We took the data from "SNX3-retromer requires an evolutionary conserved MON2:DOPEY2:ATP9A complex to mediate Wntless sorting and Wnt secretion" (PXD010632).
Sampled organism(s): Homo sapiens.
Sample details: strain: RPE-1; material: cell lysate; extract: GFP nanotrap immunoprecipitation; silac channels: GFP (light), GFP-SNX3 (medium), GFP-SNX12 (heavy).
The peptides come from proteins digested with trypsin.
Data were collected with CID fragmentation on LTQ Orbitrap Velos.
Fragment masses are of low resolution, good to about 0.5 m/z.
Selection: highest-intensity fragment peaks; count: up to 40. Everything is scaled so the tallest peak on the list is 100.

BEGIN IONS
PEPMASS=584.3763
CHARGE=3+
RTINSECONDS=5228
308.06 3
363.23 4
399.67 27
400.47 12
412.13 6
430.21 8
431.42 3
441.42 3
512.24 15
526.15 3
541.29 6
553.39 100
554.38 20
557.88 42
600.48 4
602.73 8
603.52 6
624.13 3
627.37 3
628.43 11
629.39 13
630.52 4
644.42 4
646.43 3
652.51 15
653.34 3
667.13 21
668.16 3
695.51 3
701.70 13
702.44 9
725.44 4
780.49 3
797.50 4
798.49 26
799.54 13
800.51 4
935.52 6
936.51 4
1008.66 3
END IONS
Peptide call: ESK[+4.0251]VVVPPLPGK[+4.0251]AFLR[+6.0201]
Match probability: 0.99
Alternatives: nothing close
Elemental formula: C76[13C]6H129[2H]8N21O20
Monoisotopic mass: 1750.1052 Da
Bond coverage: 8 of 15
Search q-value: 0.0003
Protein's organism: Homo sapiens
Neutral mass: 1750.107 Da
Explained peaks: {"399.67": "y7++", "430.21": "b4-H2O", "441.42": "y3", "512.24": "y4", "553.39": "y10++", "627.37": "y5-NH3", "628.43": "b6-H2O", "629.39": "b6-NH3", "630.52": "b6-NH3 13C", "644.42": "y5", "646.43": "b6", "652.51": "y12++", "702.44": "y13++", "725.44": "b7-H2O", "780.49": "y7-H2O", "798.49": "y7", "799.54": "y7 13C", "935.52": "b9-H2O", "936.51": "b9-H2O 13C", "1008.66": "y9"}